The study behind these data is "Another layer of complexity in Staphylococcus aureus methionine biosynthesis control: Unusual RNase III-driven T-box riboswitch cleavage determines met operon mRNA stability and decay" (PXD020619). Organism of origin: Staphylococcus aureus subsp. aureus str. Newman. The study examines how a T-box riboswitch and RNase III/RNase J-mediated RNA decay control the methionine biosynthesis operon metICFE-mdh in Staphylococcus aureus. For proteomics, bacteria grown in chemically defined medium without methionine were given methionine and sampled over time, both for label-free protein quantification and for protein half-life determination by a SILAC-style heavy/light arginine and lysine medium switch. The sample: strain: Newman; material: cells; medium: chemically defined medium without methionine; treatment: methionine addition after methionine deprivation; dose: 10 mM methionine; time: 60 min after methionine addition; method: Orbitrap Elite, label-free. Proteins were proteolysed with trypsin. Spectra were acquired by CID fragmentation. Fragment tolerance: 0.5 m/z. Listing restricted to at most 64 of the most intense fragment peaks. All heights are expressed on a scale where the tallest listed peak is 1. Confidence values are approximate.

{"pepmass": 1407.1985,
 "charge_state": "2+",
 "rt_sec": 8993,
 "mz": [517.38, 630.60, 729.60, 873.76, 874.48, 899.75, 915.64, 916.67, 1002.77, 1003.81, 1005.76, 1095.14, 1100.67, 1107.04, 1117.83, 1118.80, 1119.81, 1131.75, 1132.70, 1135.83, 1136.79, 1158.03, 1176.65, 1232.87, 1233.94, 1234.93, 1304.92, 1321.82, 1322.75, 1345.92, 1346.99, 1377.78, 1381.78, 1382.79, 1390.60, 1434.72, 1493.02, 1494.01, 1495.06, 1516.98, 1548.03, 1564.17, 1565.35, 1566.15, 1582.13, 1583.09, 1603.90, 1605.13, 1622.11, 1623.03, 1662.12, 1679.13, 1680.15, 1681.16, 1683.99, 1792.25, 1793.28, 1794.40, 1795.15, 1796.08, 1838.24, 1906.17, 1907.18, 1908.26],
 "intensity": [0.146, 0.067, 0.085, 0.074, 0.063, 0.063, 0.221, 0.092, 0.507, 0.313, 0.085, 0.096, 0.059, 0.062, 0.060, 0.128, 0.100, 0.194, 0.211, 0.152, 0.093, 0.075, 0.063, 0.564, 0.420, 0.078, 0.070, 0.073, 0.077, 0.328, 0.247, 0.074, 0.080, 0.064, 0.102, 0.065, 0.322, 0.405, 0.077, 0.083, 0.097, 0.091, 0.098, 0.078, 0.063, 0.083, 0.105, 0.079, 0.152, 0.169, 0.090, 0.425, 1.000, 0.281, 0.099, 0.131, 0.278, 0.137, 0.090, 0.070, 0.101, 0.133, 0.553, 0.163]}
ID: TNYTVDTLNLGEFITESGEVIDNLR 99%
Chemical formula: C122H193N31O45
Explained intensity: 52%
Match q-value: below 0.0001
Species: Staphylococcus aureus
Order taken from the database: T1-L8, G18-E19, D22-R25
Marked peaks: 1232.87: y11, 1002.77: y9, 1679.13: y15, 1233.94: y11 M+1, 1345.92: y12, 1493.02: y13, 1003.81: y9 M+1, 1346.99: y12 M+1, 915.64: y8, 1131.75: y10, 1623.03: y14 M+1, 1622.11: y14, 1135.83: b10, 517.38: y4, 1906.17: y17, 1792.25: y16, 1118.80: b10-NH3, 1119.81: b10-NH3 M+1, 1136.79: b10 M+1, 916.67: y8 M+1, 1795.15: b16-NH3, 1662.12: y15-NH3, 1005.76: b9-NH3, 729.60: y6, 1321.82: b12, 1304.92: b12-NH3, 1796.08: b16-NH3 M+1, 630.60: y5, 1582.13: b14, 1117.83: b10-H2O